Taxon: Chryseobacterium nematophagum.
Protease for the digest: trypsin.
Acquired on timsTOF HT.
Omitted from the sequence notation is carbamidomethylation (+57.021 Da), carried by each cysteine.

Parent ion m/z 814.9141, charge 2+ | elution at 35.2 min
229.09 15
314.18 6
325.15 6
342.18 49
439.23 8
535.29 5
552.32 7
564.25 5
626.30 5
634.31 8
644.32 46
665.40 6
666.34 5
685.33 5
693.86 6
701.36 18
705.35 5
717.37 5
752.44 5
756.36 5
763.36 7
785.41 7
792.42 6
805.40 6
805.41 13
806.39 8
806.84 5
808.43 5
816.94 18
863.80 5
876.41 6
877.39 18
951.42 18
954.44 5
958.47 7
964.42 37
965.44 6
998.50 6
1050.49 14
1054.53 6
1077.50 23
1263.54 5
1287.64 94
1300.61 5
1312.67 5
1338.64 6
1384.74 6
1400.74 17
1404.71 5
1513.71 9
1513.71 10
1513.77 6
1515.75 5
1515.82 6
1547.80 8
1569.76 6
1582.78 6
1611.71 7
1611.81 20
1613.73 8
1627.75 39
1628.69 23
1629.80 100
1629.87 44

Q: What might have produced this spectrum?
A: NNIPIISGDENESVK - 99%

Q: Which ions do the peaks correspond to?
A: 229.09 is b2; 314.18 is a3; 325.15 is b3-NH3; 342.18 is b3; 439.23 is b4; 535.29 is b5-NH3; 552.32 is b5; 644.32 is y12++; 665.40 is b6; 705.35 is y6; 752.44 is b7; 792.42 is b8-NH3; 806.39 is p-NH3++; 877.39 is y8; 964.42 is y9; 1077.50 is y10; 1287.64 is y12; 1400.74 is y13

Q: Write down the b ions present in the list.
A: b2, b3, b4, b5, b6 and b7.

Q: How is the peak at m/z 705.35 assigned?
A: m/z 705.35 is identified as y6, representing the last 6 residues (ENESVK), charge 1+.